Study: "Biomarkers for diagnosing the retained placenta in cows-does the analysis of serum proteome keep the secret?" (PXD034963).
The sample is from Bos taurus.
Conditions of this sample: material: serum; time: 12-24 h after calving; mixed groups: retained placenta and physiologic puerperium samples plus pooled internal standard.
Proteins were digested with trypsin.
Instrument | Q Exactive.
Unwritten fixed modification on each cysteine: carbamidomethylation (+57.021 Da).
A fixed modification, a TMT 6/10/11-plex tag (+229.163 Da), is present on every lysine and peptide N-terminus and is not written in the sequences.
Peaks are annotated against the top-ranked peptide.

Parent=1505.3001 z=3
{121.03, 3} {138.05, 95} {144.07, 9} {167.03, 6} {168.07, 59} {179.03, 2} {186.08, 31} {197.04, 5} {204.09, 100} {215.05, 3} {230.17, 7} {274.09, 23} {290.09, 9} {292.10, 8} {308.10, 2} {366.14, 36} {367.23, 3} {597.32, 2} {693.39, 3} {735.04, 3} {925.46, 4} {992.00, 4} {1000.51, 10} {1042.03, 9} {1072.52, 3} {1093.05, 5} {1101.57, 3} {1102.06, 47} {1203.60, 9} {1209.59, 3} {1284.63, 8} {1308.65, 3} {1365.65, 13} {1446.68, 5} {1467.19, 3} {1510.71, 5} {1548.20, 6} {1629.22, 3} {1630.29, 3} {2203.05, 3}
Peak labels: HexNAc fragment 138.05, HexNAc fragment 144.07, HexNAc-2H2O 168.07, HexNAc-H2O 186.08, HexNAc 204.09, tag ion 230.17, NeuAc-H2O 274.09, NeuGc-H2O 290.09, NeuAc 292.10, NeuGc 308.10, HexHexNAc 366.14, b1 367.23, b3 597.32, Y1+++ 735.04, b6 925.46, Y0++ 1000.51, b7 1072.52, Y1++ 1102.06, Y2++ 1203.60, b8 1209.59, Y3++ 1284.63, b9 1308.65, Y4++ 1365.65, Y5++ 1446.68, b11 1510.71
Putative IDs:
- HTEQAEFHVSDN[Glycan:HexNAc4Hex5NeuAc2NeuGc1]K as its M+2 isotope (high)
PTMs: an N-glycan of composition HexNAc4Hex5NeuAc2NeuGc1 on N12
Calculated monoisotopic mass: 4510.8793 Da
Intensity explained: 89%
Observed mass: 4512.878 Da (M+2 peak)